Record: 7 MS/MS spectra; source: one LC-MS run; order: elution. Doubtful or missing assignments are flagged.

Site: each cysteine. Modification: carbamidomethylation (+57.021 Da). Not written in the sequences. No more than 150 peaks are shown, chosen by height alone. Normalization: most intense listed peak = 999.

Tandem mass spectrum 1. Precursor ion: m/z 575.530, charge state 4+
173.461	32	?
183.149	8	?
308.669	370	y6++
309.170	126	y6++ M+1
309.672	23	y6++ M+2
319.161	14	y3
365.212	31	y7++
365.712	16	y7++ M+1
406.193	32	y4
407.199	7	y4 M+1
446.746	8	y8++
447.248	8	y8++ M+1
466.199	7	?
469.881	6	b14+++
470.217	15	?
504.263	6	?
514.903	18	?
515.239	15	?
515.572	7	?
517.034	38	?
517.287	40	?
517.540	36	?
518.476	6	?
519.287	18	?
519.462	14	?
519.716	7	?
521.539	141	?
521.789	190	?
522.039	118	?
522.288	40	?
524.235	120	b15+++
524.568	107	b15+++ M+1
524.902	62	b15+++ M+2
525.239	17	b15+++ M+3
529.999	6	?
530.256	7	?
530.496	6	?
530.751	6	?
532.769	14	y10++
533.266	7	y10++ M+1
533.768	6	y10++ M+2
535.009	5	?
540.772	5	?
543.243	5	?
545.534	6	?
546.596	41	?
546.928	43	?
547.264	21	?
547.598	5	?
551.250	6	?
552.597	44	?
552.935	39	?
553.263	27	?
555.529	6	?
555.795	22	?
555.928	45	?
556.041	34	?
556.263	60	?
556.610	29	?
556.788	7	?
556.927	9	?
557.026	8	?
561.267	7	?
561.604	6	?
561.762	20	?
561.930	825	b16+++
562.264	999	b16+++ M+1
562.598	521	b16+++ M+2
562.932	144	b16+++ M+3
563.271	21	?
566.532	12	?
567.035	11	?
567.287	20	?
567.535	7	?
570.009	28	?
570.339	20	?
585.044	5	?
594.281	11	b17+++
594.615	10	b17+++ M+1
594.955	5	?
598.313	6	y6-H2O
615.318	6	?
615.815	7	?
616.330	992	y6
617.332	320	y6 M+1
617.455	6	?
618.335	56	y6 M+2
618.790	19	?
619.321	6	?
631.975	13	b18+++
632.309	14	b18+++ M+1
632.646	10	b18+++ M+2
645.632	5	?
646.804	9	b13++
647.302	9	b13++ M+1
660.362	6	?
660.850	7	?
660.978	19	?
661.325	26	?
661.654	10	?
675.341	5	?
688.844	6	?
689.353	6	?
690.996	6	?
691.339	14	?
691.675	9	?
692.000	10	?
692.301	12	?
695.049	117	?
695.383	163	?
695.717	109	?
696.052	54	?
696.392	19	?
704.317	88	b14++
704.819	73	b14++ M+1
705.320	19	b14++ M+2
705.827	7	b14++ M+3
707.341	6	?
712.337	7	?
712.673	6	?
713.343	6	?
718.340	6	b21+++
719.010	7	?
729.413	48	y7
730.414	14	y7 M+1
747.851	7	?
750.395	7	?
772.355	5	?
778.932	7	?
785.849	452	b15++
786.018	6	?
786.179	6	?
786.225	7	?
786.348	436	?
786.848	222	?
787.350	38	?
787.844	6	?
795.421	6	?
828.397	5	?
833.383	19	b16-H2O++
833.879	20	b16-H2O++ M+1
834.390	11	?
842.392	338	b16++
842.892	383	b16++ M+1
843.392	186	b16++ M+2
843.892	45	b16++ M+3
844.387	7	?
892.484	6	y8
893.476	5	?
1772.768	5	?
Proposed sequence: GHEGPTGHYSVIGDYIPLSGDK
Confidence in the match: fairly confident, 90%
Theoretical neutral mass: 2298.0917 Da
Matched intensity: 70%
Protein: RIMS-binding protein 2 (Rimbp2, Q80U40)
Position in protein: 120-141
Species: Mus musculus
Observed mass: 2298.091 Da

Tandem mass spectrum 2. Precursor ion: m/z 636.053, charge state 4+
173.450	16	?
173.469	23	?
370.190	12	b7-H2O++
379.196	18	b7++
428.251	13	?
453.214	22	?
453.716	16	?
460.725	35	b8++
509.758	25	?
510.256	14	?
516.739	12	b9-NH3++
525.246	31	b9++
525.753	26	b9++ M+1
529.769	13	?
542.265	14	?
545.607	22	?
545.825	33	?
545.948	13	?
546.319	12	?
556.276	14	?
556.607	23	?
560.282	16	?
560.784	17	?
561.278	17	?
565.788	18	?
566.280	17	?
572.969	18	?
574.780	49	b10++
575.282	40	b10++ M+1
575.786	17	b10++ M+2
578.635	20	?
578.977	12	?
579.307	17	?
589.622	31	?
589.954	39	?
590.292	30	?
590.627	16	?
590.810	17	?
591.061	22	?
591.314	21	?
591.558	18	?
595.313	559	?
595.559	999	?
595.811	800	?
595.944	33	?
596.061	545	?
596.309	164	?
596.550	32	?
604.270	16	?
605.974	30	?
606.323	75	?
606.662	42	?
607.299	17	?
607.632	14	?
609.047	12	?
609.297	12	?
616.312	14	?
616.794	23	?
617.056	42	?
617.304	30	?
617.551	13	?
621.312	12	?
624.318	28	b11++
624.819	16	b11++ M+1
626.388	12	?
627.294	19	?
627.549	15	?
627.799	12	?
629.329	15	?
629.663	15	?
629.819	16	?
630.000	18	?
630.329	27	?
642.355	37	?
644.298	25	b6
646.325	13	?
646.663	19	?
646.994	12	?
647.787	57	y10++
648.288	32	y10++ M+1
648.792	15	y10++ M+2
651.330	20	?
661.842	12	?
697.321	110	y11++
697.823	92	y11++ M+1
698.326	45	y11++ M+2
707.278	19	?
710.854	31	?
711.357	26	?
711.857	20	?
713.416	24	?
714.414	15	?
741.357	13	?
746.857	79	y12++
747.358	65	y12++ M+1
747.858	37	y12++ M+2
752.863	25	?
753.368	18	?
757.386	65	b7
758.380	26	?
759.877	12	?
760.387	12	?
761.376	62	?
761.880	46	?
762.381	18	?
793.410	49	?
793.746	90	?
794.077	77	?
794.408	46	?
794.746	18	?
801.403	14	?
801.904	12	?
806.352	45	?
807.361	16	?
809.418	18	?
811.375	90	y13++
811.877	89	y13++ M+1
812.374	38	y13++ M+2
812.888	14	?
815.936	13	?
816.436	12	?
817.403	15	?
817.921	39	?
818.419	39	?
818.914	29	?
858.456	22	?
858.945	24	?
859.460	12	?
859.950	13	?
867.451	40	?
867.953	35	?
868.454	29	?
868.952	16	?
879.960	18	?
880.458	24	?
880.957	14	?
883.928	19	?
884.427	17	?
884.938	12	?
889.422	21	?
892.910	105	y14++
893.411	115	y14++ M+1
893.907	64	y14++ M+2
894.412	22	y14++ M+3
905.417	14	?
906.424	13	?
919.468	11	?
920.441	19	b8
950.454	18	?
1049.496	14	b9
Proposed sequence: KNNADTLYEVVCLESESERER
Confidence in the match: fairly confident, 90%
Theoretical neutral mass: 2540.1813 Da
Matched intensity: 21%
Protein: Rab GTPase-activating protein 1 (Rabgap1, A2AWA9)
Position in protein: 460-480
Species: Mus musculus
Observed mass: 2540.183 Da

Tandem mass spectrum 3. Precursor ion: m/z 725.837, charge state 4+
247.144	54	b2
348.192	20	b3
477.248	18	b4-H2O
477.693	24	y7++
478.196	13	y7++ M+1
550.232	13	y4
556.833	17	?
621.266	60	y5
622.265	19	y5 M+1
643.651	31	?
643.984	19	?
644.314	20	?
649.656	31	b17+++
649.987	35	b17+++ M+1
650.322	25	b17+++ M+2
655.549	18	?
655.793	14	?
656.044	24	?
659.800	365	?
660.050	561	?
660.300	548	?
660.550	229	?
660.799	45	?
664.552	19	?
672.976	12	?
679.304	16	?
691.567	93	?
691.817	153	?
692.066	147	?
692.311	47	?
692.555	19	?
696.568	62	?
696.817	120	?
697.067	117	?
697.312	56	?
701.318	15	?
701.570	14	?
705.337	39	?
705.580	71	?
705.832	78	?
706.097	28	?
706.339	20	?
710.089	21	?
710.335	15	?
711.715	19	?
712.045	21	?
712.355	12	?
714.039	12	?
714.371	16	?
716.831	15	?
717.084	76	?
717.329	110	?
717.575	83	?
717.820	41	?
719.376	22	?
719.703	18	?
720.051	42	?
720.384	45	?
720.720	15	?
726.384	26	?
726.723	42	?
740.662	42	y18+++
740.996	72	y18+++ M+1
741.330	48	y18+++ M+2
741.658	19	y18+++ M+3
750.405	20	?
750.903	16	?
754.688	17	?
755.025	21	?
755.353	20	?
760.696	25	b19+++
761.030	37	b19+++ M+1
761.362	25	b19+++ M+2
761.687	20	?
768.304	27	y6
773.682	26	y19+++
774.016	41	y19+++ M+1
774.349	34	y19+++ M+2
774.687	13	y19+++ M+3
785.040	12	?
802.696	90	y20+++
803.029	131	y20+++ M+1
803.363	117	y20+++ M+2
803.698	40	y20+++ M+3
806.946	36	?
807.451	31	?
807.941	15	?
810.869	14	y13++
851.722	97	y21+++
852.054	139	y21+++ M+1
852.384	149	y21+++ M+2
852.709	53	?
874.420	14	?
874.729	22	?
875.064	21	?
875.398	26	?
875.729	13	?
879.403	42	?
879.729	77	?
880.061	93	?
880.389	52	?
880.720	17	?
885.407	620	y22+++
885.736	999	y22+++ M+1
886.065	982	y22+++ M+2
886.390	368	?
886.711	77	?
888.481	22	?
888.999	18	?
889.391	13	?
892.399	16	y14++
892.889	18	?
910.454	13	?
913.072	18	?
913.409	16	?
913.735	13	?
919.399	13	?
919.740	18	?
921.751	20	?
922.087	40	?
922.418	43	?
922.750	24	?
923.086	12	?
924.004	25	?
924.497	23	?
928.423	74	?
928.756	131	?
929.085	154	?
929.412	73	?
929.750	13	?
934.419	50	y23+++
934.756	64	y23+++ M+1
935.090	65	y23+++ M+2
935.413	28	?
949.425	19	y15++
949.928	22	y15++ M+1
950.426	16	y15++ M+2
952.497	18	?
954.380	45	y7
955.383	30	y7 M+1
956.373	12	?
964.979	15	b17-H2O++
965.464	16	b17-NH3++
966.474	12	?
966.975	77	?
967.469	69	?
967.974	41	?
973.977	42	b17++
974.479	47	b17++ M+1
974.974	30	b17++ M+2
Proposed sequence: VFTFSVGQHNYDRGPIQWM[Oxidation]ACENK
Confidence in the match: confident, 99%
Theoretical neutral mass: 2899.3170 Da
Matched intensity: 44%
Protein: Voltage-dependent calcium channel subunit alpha-2/delta-1 (Cacna2d1, O08532)
Position in protein: 384-407
Species: Mus musculus
Observed mass: 2899.319 Da

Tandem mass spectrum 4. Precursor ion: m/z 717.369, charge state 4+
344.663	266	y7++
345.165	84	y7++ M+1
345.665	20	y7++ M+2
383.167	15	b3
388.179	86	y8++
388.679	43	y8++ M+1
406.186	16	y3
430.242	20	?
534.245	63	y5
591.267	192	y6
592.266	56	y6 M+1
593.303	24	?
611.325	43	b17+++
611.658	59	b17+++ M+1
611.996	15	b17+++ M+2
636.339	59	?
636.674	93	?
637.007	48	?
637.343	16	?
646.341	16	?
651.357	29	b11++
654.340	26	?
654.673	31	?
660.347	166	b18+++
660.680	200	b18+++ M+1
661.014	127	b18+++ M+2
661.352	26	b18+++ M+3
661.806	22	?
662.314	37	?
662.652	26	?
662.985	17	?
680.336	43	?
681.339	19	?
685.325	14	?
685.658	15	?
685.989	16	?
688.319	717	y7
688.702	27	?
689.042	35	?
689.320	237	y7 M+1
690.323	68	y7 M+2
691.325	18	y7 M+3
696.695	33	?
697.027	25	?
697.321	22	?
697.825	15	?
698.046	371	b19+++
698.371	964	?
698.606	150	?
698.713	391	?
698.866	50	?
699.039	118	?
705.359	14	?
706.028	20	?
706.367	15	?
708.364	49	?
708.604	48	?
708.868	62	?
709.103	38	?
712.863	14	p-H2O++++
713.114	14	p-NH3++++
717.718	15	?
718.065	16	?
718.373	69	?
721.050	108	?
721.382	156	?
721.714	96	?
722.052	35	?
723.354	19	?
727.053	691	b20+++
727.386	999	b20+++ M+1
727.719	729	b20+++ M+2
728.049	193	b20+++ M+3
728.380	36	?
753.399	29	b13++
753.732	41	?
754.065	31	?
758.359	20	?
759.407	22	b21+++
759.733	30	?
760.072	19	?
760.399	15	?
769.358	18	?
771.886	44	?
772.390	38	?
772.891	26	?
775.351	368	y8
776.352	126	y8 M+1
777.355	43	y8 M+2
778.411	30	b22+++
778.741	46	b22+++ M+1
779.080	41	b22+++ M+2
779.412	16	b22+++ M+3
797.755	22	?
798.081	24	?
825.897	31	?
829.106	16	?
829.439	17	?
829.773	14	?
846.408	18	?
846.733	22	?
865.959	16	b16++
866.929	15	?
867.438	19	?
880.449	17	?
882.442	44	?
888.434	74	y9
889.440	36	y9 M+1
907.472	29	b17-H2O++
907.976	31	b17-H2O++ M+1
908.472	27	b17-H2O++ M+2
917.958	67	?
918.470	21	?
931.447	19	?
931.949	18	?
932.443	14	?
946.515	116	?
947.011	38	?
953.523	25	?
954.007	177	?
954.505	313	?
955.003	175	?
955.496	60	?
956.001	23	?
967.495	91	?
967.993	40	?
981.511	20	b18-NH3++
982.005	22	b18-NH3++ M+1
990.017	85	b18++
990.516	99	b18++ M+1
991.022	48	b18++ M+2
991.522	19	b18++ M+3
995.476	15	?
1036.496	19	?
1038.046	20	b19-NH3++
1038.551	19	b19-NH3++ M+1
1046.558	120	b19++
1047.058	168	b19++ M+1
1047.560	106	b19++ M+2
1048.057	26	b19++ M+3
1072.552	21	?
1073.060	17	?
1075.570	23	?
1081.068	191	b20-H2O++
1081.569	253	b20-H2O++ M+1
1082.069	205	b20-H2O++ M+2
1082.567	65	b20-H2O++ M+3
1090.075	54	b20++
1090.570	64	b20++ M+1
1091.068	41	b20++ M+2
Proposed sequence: [Gln->pyro-Glu]-QRDLIPGRRPEFGGPATFLSPGGACAR
Confidence in the match: fairly confident, 90%
Theoretical neutral mass: 2865.4457 Da
Matched intensity: 62%
Protein: Capping protein inhibiting regulator of actin like (Cracdl, E9Q3M9)
Position in protein: 286-312
Species: Mus musculus
Observed mass: 2865.447 Da

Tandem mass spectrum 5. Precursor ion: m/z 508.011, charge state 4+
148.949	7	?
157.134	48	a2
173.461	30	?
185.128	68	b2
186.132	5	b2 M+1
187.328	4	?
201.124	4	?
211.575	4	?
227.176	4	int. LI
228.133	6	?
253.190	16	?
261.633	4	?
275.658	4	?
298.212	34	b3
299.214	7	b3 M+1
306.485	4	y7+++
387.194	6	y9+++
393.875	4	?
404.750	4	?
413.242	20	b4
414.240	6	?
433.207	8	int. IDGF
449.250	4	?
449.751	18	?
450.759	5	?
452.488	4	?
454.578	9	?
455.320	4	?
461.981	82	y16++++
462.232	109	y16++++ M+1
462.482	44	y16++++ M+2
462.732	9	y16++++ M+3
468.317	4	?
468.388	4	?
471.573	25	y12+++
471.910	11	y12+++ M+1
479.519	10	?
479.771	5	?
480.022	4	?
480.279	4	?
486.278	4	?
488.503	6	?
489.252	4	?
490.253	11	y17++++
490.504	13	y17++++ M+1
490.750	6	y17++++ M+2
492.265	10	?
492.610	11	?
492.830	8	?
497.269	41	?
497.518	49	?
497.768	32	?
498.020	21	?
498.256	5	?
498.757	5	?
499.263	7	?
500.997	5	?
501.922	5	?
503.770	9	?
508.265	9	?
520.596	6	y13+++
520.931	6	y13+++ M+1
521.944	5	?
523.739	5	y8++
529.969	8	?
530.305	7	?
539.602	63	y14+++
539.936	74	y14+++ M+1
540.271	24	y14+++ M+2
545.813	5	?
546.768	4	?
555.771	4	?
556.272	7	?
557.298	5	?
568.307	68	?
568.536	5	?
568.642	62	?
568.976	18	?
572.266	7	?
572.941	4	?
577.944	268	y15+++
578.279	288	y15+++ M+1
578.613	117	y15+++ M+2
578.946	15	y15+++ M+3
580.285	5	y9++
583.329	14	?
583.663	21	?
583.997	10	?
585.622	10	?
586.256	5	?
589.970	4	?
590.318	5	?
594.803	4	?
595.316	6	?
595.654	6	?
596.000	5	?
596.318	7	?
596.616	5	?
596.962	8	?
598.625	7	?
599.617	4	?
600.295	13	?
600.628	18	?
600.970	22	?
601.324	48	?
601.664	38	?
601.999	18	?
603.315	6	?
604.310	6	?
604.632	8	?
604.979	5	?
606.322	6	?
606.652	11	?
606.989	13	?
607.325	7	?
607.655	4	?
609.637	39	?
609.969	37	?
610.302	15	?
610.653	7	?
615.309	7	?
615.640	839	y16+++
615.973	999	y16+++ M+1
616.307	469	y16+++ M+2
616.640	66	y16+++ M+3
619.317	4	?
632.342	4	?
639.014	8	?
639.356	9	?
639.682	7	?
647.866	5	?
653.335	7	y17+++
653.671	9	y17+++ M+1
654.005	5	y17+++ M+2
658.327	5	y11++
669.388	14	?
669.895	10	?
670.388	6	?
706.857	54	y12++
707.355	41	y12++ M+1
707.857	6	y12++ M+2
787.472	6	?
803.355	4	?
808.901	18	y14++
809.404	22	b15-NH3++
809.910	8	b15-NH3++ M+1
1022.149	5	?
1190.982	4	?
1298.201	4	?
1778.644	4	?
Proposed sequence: ALIDGFPGVLENRDHYGR
Confidence in the match: tentative, 60%
Observed mass: 2028.015 Da

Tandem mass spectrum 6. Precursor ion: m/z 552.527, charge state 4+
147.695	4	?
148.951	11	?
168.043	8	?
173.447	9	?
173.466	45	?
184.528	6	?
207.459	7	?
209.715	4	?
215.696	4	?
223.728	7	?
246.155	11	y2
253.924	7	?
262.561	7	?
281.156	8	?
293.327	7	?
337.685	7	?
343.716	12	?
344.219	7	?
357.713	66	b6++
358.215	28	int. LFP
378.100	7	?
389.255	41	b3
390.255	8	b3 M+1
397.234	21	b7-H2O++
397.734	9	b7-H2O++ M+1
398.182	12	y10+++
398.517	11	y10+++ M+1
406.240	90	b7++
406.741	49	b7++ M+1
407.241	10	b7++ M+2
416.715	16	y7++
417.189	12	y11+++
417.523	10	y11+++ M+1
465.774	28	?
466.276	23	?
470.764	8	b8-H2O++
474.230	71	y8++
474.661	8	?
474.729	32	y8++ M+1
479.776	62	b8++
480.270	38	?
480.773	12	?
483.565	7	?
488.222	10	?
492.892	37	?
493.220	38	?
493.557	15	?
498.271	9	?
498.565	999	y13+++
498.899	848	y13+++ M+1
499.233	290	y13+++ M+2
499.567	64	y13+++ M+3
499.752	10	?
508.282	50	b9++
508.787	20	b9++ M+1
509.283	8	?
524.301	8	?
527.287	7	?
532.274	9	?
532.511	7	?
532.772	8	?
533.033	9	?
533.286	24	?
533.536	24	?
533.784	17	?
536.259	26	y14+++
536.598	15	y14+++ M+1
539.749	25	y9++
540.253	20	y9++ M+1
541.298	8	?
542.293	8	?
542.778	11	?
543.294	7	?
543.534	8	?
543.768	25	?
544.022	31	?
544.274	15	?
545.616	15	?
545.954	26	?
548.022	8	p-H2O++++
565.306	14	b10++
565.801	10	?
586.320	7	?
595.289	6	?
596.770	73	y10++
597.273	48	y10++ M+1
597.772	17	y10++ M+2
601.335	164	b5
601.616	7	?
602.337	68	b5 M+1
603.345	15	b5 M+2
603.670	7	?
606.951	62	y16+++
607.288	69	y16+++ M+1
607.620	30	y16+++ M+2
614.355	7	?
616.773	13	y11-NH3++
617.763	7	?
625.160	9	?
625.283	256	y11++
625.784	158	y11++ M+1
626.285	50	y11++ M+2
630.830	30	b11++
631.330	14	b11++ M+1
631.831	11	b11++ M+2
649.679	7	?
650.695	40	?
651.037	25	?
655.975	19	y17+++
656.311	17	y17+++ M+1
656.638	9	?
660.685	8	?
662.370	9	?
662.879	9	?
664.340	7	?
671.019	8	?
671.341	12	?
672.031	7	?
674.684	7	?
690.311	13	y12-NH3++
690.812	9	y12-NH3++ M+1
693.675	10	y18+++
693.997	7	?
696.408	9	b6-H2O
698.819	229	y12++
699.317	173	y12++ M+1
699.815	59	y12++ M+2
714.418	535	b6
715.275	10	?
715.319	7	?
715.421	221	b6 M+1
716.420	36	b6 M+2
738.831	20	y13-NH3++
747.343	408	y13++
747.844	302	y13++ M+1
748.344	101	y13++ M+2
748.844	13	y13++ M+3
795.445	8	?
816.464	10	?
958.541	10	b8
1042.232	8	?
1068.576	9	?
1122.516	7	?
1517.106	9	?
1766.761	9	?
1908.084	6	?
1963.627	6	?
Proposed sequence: KLFPDLPFGNMDSDRVEAR
Confidence in the match: confident, 99%
Theoretical neutral mass: 2206.0841 Da
Matched intensity: 86%
Protein: Sorting nexin-19 (Snx19, Q6P4T1)
Position in protein: 616-634
Species: Mus musculus
Observed mass: 2206.079 Da

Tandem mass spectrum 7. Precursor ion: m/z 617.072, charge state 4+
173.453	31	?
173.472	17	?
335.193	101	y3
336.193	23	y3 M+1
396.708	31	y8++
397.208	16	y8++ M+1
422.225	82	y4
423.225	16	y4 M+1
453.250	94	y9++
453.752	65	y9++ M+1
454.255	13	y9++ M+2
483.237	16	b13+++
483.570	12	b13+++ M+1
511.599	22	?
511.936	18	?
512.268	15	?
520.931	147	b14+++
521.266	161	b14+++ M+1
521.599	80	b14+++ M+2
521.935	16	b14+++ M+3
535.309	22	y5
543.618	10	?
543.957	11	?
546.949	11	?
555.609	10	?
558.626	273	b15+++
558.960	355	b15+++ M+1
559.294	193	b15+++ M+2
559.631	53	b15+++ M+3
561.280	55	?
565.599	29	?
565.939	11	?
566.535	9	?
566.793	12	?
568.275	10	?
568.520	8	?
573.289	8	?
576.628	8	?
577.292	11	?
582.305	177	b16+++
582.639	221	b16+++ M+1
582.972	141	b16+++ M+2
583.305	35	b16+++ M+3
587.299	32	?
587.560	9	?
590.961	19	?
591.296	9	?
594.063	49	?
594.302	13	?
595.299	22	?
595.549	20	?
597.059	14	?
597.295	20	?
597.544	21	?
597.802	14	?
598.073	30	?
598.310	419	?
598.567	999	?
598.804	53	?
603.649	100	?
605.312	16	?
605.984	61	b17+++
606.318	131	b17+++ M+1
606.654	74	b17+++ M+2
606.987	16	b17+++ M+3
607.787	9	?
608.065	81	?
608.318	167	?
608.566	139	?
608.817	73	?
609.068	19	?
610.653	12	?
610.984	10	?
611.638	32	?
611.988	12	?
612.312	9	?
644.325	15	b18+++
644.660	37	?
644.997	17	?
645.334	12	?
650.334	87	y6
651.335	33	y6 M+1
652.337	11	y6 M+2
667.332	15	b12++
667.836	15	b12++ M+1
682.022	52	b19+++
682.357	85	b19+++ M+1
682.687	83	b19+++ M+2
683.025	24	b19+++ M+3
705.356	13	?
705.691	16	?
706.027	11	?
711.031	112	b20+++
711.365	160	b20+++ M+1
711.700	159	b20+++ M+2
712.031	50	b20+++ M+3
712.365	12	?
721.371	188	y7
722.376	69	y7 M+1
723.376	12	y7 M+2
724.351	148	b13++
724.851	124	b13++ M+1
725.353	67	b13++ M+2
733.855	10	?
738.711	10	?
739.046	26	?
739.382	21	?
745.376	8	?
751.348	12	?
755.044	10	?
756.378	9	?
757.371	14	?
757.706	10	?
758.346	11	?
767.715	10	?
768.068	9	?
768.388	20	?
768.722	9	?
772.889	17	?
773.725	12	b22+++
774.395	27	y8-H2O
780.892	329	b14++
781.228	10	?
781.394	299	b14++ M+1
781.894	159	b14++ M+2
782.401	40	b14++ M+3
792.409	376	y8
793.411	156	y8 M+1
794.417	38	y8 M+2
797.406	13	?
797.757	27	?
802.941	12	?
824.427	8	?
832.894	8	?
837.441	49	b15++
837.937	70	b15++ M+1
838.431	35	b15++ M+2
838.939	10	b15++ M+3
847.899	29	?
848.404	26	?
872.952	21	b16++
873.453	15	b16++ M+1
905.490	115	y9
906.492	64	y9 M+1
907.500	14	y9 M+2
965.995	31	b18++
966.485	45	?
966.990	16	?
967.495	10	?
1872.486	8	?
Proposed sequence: KVSTEGHLYNGFNIIAADLSTSK
Confidence in the match: fairly confident, 90%
Theoretical neutral mass: 2464.2598 Da
Matched intensity: 65%
Protein: Transport and Golgi organization 2 homolog (Tango2, P54797)
Position in protein: 108-130
Species: Mus musculus
Observed mass: 2464.259 Da

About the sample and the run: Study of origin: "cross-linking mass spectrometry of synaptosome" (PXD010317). The sample derives from Mus musculus. Proteins were subjected to digestion with trypsin. Setup: LTQ Orbitrap Elite, CID.